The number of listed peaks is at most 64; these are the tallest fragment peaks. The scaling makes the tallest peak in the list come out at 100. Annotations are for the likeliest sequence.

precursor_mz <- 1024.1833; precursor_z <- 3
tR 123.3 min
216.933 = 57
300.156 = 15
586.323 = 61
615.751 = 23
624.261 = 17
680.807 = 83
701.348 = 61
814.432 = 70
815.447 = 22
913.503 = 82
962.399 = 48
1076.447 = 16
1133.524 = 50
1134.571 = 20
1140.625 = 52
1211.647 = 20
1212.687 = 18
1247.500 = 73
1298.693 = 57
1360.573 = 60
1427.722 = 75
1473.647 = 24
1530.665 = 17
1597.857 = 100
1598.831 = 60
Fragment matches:
* 586.323 = y4
* 701.348 = y5
* 814.432 = y6
* 913.503 = y7
* 1140.625 = y9
* 1211.647 = y10
* 1298.693 = y11
* 1427.722 = y12
* 1597.857 = y14
* 962.399 = b8
* 1076.447 = b9
* 1247.500 = b11
* 624.261 = b11^2
* 1360.573 = b12
* 680.807 = b12^2
* 615.751 = b11-NH3^2
* 300.156 = internal-GLE
Candidate: TMEHFSTQNGNLLGLESANIVLDYYLK (fairly confident, 90%)
Modified residues: none
Molecular formula: C137H212N34O44S
Monoisotopic mass: 3069.5117 Da
Share of listed intensity explained: 77%
Cleavages seen: 13 of 26
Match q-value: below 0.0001
Source protein: Aminotransferase class III-fold pyridoxal phosphate-dependent enzyme (IGS65_005980, A0AAX1K179)
Organism: Streptococcus mutans

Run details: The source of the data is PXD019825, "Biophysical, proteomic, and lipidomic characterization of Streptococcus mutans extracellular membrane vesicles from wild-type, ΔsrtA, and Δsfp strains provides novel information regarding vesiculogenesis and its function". The sample originates from Streptococcus mutans serotype C. Sample details: material: cytoplasmic membrane; medium: Terleckyj defined medium; genotype: srtA deletion. The digest was prepared with trypsin. Acquisition was done on Q Exactive HF.